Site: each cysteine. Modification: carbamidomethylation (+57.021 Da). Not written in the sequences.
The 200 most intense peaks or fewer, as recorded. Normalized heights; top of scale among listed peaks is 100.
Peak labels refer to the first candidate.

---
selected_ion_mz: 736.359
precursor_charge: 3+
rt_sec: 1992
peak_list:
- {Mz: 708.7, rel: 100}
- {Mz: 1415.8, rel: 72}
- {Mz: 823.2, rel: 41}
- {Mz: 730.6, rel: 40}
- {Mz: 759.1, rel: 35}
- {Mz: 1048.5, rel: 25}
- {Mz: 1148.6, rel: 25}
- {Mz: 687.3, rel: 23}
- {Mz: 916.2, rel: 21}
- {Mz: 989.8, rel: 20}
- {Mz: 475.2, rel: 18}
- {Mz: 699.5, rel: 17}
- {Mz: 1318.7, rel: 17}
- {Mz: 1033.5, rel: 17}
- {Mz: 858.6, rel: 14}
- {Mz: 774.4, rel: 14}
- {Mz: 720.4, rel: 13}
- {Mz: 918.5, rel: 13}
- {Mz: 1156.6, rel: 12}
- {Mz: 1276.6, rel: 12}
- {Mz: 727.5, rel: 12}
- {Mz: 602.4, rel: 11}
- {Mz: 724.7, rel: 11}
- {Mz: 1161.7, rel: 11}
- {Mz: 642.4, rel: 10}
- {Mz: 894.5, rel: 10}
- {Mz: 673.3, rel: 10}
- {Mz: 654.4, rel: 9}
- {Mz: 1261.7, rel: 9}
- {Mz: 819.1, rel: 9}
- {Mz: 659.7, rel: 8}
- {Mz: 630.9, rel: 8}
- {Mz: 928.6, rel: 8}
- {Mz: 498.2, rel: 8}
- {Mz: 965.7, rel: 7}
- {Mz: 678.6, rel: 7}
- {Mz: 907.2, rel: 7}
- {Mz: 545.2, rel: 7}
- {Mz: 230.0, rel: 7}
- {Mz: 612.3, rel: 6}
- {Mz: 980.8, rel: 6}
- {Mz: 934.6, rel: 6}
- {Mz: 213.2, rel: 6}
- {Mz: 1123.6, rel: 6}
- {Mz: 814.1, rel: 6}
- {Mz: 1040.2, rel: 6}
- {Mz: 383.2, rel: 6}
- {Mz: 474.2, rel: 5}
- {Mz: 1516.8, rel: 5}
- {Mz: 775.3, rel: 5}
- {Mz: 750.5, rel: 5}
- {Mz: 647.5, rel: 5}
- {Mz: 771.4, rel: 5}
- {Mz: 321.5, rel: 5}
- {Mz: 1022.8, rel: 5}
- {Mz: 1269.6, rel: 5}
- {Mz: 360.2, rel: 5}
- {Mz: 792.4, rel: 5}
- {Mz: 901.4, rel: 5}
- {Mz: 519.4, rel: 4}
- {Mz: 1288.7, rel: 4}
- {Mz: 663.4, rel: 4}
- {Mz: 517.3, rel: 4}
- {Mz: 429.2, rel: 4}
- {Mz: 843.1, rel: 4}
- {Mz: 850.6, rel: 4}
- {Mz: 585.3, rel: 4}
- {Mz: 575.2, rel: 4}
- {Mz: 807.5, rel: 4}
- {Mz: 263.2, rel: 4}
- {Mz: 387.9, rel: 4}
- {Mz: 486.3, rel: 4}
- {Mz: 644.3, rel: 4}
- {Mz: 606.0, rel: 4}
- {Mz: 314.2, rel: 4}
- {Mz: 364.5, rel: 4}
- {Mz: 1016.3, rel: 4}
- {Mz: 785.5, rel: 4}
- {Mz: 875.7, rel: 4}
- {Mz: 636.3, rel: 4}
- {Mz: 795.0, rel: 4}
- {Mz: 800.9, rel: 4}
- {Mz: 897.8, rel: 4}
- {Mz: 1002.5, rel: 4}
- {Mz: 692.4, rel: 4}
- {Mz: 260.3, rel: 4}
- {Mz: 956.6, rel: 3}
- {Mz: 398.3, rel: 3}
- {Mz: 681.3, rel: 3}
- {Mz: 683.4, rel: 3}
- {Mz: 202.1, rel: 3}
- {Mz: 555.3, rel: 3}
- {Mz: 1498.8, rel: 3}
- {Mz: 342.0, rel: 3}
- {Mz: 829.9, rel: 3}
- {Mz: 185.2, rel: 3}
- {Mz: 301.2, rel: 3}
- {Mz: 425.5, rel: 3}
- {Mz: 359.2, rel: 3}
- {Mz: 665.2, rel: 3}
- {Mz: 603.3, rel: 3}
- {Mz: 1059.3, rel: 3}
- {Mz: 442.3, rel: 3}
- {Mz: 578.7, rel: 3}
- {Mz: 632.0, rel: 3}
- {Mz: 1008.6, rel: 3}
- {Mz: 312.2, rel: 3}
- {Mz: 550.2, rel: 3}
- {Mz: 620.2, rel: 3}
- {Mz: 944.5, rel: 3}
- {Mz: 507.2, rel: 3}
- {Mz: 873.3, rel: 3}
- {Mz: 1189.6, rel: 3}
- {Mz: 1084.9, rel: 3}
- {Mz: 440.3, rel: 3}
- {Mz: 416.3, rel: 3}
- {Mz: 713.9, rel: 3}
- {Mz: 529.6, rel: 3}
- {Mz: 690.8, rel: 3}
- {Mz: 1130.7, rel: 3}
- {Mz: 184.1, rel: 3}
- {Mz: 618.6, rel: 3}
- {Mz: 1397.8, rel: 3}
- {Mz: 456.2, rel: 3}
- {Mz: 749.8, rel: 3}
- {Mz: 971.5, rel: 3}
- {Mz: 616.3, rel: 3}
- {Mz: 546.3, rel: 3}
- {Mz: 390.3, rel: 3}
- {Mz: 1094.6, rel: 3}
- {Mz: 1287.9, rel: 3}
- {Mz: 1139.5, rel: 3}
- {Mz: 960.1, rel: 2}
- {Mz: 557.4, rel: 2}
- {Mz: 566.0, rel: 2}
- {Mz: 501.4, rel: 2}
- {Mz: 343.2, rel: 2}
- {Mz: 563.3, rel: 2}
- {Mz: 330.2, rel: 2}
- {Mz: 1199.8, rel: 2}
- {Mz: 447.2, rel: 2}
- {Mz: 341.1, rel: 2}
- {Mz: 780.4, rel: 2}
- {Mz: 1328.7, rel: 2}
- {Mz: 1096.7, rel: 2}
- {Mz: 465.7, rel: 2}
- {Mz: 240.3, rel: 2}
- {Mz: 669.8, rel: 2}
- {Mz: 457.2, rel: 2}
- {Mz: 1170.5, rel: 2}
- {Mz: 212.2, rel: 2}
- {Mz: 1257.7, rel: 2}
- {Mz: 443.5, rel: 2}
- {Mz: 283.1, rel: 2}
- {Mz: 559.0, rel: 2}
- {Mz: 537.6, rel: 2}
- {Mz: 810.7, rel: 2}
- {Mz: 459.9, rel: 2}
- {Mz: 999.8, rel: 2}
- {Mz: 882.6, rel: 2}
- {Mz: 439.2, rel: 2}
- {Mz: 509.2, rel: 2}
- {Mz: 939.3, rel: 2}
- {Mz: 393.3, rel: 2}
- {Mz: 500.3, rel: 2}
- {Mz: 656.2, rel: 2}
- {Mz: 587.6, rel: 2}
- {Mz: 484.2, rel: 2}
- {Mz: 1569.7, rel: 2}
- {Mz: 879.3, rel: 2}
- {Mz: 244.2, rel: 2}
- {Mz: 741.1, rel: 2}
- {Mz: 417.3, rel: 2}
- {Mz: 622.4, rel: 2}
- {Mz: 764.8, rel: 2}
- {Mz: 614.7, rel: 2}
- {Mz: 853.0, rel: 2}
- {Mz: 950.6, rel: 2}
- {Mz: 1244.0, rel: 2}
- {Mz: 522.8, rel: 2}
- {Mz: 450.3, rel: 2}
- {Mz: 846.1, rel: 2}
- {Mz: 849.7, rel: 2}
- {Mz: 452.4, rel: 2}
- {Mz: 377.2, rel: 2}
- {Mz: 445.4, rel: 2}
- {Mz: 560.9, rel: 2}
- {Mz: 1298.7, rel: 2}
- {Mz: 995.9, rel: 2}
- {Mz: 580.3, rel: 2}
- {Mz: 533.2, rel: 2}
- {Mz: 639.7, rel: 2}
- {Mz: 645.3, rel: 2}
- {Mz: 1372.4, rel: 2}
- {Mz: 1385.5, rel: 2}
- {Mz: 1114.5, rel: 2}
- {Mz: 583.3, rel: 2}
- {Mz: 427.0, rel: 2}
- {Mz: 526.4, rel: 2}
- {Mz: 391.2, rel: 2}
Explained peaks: 708.7 y12^2+, 1415.8 y12, 823.2 y15^2+, 730.6 precursor-H2O^3+, 759.1 y13^2+, 1148.6 y9, 916.2 y17^2+, 989.8 y18^2+, 475.2 b4-NH3, 699.5 y12-H2O^2+, 1318.7 y11, 1033.5 y8, 858.6 y16^2+, 774.4 b8-H2O or b15-H2O^2+, 918.5 y7, 1156.6 b12-H2O, 602.4 b6-H2O, 642.4 y5, 673.3 b7-H2O, 1261.7 y10, 545.2 b5-H2O, 213.2 b2-NH3, 1516.8 y13, 771.4 y6, 792.4 b8, 486.3 y4, 260.3 y2, 202.1 a2, 359.2 b3-H2O, 563.3 b5, 212.2 b2-H2O
Ranked matches:
  QTFDAGATPGLDDFERPELK 0.99
Matched intensity: 47%
Observed mass: 2206.055 Da
Order not fixed by the main ion series: Q1-T2, G6-A7, P17-E18, L19-K20

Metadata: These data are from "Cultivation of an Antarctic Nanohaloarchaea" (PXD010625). Conditions of this sample: run type: fraction series; organism: Candidatus Nanohaloarchaeum antarcticus with Halorubrum lacusprofundi (enrichment co-culture); material: cells (whole cell protein extract); extract: SDS-PAGE gel slice, in-gel trypsin digest; fraction: gel slice 95-175 kDa. Digest: trypsin. Instrument of acquisition: Orbitrap Fusion Lumos. Fragment tolerance: 0.5 m/z.